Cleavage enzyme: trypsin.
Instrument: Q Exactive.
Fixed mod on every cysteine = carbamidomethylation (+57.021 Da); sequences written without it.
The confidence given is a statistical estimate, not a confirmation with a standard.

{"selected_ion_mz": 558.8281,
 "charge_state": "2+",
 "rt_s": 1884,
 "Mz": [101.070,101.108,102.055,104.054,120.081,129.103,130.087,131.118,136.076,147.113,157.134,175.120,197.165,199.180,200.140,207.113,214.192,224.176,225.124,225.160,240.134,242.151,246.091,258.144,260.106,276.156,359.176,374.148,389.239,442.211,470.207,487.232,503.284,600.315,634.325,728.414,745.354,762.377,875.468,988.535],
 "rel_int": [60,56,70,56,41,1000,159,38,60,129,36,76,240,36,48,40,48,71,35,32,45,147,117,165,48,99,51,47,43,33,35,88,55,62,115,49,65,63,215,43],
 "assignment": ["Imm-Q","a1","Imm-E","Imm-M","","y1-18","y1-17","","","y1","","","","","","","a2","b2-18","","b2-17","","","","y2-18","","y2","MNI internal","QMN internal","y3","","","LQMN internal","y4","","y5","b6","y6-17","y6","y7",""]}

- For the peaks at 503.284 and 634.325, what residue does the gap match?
  The match is methionine (M): gap 131.041, residue mass 131.040.

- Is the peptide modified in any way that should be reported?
  No reportable modification.

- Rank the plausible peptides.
  1) KILQMNIEK, probability 99%